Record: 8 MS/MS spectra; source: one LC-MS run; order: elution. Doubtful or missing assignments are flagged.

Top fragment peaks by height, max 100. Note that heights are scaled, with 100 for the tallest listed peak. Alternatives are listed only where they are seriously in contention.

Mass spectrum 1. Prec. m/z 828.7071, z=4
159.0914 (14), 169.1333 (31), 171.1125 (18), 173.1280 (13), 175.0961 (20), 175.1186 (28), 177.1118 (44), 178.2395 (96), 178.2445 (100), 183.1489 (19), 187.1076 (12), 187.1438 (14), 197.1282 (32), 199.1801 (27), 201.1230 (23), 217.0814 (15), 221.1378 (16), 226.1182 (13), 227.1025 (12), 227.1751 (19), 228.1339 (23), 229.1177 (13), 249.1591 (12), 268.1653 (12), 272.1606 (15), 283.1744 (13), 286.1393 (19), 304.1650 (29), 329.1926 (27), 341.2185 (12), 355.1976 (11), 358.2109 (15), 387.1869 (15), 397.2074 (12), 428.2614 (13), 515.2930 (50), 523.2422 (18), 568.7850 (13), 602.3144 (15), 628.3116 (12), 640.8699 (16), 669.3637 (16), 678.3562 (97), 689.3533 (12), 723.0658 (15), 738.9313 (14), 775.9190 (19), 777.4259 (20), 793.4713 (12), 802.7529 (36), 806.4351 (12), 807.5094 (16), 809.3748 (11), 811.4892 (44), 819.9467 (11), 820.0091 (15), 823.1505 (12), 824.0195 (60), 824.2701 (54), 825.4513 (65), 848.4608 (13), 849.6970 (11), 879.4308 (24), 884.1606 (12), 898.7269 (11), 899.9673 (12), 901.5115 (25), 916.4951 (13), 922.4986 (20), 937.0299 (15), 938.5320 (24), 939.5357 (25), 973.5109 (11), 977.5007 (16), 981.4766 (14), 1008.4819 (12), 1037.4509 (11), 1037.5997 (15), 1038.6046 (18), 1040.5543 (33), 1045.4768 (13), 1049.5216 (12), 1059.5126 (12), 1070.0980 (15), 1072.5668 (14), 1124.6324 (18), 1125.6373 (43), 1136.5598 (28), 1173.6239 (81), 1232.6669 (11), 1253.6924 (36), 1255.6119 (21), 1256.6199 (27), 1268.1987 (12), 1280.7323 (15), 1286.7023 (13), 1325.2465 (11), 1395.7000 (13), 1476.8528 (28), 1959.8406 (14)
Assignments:
y1+	175.1186
y3+	329.1926
y4+	428.2614
y5+	515.2930
y6+	678.3562
y7+	777.4259
y8+	848.4608
y9+	977.5007
y11+	1173.6239
y12+	1286.7023
y24++	1325.2465
b2+	171.1125
b3+	286.1393
b4+	387.1869
b19++	1070.0980
b22++	1232.6669
b23++	1268.1987
internal VPA	268.1653
internal EKP	355.1976
internal PFL	358.2109
internal PVEA	397.2074
Best hit: AVDTYIPVPARDLEKPFLLPVEAVYSVPGR (fairly high)
Modifications: none; Cleavages seen: 14 of 29; Protein: Elongation factor Tu, mitochondrial (TUFM, P49411); Taxon: Homo sapiens; Precursor neutral mass: 3310.799 Da; Stretches of unproven order: A1-V2, Y5-I6, P7-L18, P20-V21, P28-G29

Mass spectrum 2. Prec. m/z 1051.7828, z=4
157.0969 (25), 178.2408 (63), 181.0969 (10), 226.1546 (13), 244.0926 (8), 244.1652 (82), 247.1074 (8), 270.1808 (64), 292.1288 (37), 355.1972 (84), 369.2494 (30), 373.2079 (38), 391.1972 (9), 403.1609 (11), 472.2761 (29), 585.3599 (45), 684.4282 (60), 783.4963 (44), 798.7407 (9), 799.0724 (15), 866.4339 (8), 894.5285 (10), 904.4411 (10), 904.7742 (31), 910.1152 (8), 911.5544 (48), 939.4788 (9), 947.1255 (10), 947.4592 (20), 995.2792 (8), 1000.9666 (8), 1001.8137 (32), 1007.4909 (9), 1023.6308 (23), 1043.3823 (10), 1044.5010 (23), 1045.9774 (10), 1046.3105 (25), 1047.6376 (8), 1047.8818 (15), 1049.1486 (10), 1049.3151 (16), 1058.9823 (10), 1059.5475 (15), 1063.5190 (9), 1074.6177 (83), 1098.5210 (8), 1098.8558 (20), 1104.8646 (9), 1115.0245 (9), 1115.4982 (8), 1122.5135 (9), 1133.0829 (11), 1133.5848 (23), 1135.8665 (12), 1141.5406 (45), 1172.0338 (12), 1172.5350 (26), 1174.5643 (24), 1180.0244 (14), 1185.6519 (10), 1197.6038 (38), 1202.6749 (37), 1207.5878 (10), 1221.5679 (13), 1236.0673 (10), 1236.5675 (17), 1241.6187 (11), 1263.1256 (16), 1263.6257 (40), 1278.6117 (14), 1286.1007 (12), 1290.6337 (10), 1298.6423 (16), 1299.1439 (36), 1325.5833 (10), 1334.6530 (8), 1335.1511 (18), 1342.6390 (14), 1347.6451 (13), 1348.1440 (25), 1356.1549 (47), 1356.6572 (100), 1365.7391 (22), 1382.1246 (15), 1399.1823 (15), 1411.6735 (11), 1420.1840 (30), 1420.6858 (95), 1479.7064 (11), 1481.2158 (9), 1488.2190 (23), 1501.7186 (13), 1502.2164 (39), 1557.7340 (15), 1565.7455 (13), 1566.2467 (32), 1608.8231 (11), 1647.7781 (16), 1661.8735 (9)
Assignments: no assignments
Best hit: unknown
Precursor neutral mass: 4203.102 Da

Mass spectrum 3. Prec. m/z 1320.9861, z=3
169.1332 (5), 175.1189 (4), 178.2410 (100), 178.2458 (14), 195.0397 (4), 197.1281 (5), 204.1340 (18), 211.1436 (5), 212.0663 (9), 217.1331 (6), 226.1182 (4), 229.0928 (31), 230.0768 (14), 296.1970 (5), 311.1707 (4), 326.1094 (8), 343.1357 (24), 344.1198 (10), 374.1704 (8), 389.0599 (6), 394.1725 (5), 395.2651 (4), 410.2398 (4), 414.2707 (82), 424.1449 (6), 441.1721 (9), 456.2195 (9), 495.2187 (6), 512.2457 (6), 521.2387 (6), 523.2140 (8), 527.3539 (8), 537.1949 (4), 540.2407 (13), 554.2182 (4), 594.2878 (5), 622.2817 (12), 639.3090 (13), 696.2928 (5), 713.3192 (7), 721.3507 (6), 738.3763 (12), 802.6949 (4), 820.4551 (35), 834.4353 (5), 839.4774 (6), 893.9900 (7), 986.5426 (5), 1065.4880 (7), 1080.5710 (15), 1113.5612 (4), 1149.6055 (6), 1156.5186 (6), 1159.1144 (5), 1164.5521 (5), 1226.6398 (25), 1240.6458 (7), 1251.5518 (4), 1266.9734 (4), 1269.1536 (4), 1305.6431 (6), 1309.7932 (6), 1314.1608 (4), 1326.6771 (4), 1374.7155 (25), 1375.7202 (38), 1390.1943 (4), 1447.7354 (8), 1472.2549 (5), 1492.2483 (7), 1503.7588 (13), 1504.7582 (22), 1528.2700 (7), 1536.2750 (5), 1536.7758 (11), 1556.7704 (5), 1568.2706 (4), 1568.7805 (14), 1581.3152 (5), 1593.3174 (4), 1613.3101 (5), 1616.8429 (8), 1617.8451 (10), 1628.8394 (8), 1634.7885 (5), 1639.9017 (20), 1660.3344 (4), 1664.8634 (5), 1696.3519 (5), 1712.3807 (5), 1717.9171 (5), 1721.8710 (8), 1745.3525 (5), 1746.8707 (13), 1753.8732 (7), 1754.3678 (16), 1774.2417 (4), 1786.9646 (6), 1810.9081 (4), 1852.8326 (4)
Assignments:
y1+	175.1189
y7+	839.4774
y8+	986.5426
y9+	1149.6055
y11+	1374.7155
y12+	1503.7588
y13+	1616.8429
y23++	1390.1943
y26++	1568.2706
y28++	1660.3344
b2+	229.0928
b3+	343.1357
b4+	456.2195
b7+	713.3192
y26-CH4SO++	1536.2750
b2-NH3+	212.0663
b3-NH3+	326.1094
b5-NH3+	554.2182
b7-NH3+	696.2928
b11-H2O+	1164.5521
y11+ isotope	1375.7202
y12+ isotope	1504.7582
y26-CH4SO++ isotope	1536.7758
y26++ isotope	1568.7805
y13+ isotope	1617.8451
Best hit: NNNIDAAIENIENM(ox)LTSEN(deam)KVIEPQYFGLAYLFR (very low); NNNIDAAIENIENM(ox)LTSENKVIEPQ(deam)YFGLAYLFR (very low); NNNIDAAIENIEN(deam)M(ox)LTSENKVIEPQYFGLAYLFR (very low); NNNIDAAIEN(deam)IENM(ox)LTSENKVIEPQYFGLAYLFR (very low)
Too few site-determining ions to place the modification firmly.
Protein: Leucine-rich PPR motif-containing protein, mitochondrial (LRPPRC, P42704); Taxon: Homo sapiens; Precursor neutral mass: 3959.936 Da

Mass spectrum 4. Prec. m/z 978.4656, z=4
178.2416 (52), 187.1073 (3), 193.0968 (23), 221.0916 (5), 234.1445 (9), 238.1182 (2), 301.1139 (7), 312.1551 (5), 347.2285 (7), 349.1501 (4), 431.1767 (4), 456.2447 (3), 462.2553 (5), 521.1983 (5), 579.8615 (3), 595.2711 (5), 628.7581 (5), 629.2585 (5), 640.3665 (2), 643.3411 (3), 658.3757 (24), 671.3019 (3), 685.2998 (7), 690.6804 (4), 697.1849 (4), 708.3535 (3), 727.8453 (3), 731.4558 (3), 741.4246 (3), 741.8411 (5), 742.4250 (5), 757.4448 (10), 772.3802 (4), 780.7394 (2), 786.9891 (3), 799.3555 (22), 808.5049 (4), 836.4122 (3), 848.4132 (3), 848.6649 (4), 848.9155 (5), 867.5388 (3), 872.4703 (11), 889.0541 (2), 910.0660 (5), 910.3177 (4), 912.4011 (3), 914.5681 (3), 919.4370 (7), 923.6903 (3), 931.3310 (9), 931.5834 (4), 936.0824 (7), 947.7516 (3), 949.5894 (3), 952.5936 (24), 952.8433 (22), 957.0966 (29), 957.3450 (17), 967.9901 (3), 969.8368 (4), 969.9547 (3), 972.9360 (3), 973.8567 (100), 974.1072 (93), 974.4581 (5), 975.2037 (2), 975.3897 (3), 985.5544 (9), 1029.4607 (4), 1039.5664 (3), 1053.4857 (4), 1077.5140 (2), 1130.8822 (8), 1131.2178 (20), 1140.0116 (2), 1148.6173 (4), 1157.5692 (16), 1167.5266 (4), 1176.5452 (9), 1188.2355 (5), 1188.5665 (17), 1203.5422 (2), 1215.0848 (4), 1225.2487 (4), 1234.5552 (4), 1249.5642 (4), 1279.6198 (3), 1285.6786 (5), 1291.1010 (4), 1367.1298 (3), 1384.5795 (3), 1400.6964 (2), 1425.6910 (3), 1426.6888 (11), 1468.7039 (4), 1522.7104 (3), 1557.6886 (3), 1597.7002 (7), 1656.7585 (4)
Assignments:
y2+	234.1445
y3+	347.2285
y4+	462.2553
y6+	658.3757
y7+	757.4448
y8+	872.4703
y9+	985.5544
y10+	1148.6173
y11+	1285.6786
y11++	643.3411
y12+	1400.6964
y20++	1157.5692
y21++	1215.0848
y30+++	1130.8822
y32+++	1188.2355
b2+	221.0916
b3+	349.1501
b5+	521.1983
b15+	1597.7002
y6-H2O+	640.3665
a2+	193.0968
internal QGD	301.1139
internal DVP	312.1551
internal PSSAL	456.2447
y30+++ isotope	1131.2178
y32+++ isotope	1188.5665
Best hit: GYQGDPSSALLELLDPEQNANFLDHYLDVPVDLSK + a potassium ion in place of a proton (+37.956 Da) (site open) (low)
Precursor neutral mass: 3909.833 Da

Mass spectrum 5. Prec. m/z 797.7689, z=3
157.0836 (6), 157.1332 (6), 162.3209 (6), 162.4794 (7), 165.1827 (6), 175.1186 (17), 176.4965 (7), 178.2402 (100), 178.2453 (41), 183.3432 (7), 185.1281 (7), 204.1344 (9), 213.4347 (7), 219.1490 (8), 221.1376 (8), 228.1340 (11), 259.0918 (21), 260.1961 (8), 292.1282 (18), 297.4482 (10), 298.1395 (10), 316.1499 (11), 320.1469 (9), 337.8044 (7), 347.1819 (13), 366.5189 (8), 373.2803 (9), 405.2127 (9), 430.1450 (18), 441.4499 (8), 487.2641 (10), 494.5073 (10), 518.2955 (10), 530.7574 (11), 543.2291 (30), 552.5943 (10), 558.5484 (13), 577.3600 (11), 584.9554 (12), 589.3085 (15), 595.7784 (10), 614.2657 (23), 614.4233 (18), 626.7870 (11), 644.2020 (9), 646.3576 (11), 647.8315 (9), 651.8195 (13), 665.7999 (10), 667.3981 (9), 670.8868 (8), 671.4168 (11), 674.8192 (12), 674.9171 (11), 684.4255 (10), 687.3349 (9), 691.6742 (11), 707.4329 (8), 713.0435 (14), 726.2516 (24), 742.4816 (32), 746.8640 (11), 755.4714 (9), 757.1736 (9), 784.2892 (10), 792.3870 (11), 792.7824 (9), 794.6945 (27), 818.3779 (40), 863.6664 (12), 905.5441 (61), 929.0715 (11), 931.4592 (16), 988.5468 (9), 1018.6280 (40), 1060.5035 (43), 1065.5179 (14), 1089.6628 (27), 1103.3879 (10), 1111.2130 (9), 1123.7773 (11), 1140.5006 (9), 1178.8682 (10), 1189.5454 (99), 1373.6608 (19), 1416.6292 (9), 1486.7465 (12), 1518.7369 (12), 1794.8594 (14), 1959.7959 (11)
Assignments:
y2+	260.1961
y3+	373.2803
y5+	614.4233
y6+	742.4816
y7+	905.5441
y8+	1018.6280
y9+	1089.6628
b2+	347.1819
b4+	589.3085
b6+	818.3779
b7+	931.4592
b8+	1060.5035
b8++	530.7574
b9+	1189.5454
b10++	651.8195
b11+	1373.6608
b11++	687.3349
b12+	1486.7465
internal LYQ	405.2127
internal LYQI	518.2955
Best hit: (carb)-FRLENDLEELALYQIQLLK (low)
Precursor neutral mass: 2390.285 Da

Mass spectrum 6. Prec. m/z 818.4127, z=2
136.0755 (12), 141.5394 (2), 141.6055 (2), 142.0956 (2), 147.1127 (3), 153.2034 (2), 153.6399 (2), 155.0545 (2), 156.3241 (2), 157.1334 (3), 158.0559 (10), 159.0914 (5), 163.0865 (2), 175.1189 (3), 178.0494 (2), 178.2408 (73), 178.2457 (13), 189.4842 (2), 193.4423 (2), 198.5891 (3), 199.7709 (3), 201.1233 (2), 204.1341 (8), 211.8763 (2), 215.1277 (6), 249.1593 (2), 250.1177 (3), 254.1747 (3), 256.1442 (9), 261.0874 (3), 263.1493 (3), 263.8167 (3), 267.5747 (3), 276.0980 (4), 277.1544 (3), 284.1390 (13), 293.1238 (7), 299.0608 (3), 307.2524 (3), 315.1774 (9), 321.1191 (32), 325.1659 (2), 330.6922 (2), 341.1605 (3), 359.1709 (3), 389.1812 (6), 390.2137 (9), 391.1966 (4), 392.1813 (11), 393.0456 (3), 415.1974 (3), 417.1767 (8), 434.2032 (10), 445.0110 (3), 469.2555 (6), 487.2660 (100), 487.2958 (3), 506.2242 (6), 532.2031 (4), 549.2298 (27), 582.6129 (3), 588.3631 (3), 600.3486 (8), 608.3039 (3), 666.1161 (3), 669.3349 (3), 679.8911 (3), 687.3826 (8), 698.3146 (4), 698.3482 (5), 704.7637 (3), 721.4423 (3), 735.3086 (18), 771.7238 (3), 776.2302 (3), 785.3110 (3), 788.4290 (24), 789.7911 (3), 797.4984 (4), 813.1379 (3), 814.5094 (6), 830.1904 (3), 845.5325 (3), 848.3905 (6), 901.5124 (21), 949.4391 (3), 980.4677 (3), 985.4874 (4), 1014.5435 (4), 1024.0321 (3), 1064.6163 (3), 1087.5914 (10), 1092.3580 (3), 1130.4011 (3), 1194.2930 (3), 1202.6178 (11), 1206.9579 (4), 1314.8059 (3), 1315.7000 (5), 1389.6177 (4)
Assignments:
y1+	147.1127
y2+	204.1341
y3+	390.2137
y4+	487.2660
y5+	600.3486
y6+	687.3826
y7+	788.4290
y8+	901.5124
y9+	1087.5914
y10+	1202.6178
y11+	1315.7000
b1+	158.0559
b2+	321.1191
b3+	434.2032
b4+	549.2298
b5+	735.3086
b6+	848.3905
b7+	949.4391
y4-H2O+	469.2555
b3-NH3+	417.1767
b4-NH3+	532.2031
a2+	293.1238
internal SI	201.1233
internal YL-CO	249.1593
internal PW-CO	256.1442
internal YL	277.1544
internal PW	284.1390
internal PWG	341.1605
internal YLD	392.1813
internal LDW	415.1974
Imm-Y	136.0755
Imm-W	159.0914
Best hit: (carb)-NYLDWLTSIPWGK (fairly high)
Modifications: carbamylation on the N-terminus; Cleavages seen: 12 of 12; Protein: Lon protease homolog, mitochondrial (LONP1, P36776); Taxon: Homo sapiens; Precursor neutral mass: 1634.811 Da; Stretches of unproven order: none

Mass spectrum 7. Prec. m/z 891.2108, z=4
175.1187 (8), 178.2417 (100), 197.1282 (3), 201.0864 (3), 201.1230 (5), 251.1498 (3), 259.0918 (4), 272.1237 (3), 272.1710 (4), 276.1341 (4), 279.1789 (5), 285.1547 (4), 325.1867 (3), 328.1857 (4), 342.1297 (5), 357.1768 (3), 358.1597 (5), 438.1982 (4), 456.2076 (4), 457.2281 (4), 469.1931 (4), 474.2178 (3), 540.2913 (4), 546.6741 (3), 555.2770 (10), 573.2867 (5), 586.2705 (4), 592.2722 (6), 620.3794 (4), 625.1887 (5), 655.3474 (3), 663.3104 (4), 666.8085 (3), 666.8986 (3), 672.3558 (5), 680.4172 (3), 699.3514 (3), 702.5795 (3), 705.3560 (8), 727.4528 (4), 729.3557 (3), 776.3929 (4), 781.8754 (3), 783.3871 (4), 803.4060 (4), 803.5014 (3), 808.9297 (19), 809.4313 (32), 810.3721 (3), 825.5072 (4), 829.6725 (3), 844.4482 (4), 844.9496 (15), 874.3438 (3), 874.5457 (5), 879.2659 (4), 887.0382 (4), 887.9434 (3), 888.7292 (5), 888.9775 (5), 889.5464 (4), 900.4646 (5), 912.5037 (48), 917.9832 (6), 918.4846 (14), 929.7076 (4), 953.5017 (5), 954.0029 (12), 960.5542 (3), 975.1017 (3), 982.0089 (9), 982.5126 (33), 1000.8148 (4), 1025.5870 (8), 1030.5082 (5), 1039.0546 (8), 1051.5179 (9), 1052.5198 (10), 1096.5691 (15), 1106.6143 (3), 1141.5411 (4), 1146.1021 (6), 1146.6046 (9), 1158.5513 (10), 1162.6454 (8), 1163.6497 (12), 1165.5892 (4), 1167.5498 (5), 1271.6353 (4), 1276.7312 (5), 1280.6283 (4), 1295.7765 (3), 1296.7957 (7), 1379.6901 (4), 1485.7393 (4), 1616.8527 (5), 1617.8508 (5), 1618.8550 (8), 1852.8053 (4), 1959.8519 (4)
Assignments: no assignments
Best hit: no reliable match
Precursor neutral mass: 3560.814 Da

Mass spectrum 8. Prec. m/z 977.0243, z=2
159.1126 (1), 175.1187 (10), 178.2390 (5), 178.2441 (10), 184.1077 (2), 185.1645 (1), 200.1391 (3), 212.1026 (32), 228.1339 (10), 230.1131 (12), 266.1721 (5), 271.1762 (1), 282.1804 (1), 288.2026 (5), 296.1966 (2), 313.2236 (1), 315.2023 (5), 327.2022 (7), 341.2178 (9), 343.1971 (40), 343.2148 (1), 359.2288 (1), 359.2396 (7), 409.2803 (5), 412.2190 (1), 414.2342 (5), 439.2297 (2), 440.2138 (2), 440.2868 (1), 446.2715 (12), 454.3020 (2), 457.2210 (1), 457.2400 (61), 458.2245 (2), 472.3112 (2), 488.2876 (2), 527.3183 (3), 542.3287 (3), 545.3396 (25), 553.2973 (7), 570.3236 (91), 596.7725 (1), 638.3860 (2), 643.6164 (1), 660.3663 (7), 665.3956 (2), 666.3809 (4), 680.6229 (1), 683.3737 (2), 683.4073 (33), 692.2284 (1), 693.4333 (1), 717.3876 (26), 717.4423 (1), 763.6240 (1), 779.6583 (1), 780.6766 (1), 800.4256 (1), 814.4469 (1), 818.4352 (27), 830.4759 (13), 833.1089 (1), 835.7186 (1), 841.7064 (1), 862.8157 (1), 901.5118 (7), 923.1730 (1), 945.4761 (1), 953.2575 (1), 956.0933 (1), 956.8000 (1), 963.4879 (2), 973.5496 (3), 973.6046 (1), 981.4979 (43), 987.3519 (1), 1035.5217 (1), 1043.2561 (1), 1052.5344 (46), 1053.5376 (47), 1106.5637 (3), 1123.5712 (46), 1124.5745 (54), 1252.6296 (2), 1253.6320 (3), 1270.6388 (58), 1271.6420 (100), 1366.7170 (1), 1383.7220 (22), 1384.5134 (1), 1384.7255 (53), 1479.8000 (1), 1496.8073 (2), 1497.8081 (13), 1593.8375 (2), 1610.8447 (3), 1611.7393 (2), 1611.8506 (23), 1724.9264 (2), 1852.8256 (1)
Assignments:
y1+	175.1187
y2+	288.2026
y3+	359.2396
y4+	446.2715
y5+	545.3396
y6+	660.3663
y7+	717.3876
y8+	818.4352
y9+	981.4979
y10+	1052.5344
y11+	1123.5712
y12+	1270.6388
y13+	1383.7220
y14+	1496.8073
y15+	1610.8447
b2+	230.1131
b3+	343.1971
b4+	457.2400
b5+	570.3236
b6+	683.4073
b7+	830.4759
b8+	901.5118
y2-NH3+	271.1762
y8-H2O+	800.4256
y9-H2O+	963.4879
y12-H2O+	1252.6296
y15-NH3+	1593.8375
b2-H2O+	212.1026
b4-H2O+	439.2297
b4-NH3+	440.2138
b5-NH3+	553.2973
b6-H2O+	665.3956
b6-NH3+	666.3809
a3+	315.2023
a5+	542.3287
internal IN-CO	200.1391
internal IN	228.1339
internal VIN	327.2022
internal INL	341.2178
internal VINL	440.2868
internal INLL	454.3020
internal NLLF	488.2876
y10+ isotope	1053.5376
y11+ isotope	1124.5745
Best hit: (carb)-SVINLLFAAYTGDVSALR (fairly high)
Modifications: carbamylation on the N-terminus; Cleavages seen: 16 of 17; Protein: Glutaminase kidney isoform, mitochondrial (GLS, O94925); Taxon: Homo sapiens; Precursor neutral mass: 1952.034 Da; Stretches of unproven order: S1-V2

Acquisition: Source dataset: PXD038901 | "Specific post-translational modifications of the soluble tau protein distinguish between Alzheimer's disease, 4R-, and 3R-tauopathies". Derived from Homo sapiens. Conditions of this sample: material: post mortem brain cortex. Digested with trypsin. Peptides were fragmented with HCD and the spectra were recorded on Orbitrap Fusion Lumos.